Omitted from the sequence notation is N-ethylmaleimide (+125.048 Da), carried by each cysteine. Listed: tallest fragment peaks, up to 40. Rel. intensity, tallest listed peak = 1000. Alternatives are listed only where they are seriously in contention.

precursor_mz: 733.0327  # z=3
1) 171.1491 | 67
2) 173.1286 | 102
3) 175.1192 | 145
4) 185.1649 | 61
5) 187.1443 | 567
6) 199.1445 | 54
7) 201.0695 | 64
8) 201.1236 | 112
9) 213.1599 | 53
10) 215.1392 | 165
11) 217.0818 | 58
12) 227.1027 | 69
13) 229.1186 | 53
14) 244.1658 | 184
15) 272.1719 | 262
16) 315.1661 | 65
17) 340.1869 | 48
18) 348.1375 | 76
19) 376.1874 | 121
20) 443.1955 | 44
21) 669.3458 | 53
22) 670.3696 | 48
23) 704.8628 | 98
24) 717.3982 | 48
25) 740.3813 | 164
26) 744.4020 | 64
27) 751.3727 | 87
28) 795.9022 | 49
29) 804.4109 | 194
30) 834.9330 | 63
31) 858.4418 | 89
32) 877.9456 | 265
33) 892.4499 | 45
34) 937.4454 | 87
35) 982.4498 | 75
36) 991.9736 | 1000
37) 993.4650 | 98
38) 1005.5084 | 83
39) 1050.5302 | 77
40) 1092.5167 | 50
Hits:
* TICFQAALLYTNSEGERR [highly likely]
PTMs: only the fixed ones
Formula: C95H149N27O31S
Calculated mass: 2196.0634 Da
Error: +5.9 ppm
Bonds covered: 7 of 17
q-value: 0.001
Observed mass: 2196.076 Da
Residues whose order the peaks leave open: T1-I2, L8-R17
Peaks accounted for: [(175.1192, "y1"), (187.1443, "a2"), (215.1392, "b2"), (217.0818, "SE internal"), (443.1955, "b3"), (669.3458, "y11(2+)"), (704.8628, "y12(2+)"), (740.3813, "y13(2+)"), (795.9022, "y14-NH3(2+)"), (804.4109, "y14(2+)"), (877.9456, "y15(2+)"), (991.9736, "y16(2+)")]
Further peaks fit a co-eluting peptide: EKDFSGTVVEVFNGDAINVR (3+), giving y7 744.4020, y8 858.4418, y9 1005.5084, b10 1092.5167

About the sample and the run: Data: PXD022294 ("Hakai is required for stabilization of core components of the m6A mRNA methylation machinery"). The sample comes from Drosophila melanogaster. Recorded for this sample: strain: S2R+; material: cells; genotype: control knockdown (lacZ dsRNA). The proteins underwent trypsin digestion. Instrument and fragmentation method: Q Exactive Plus, HCD.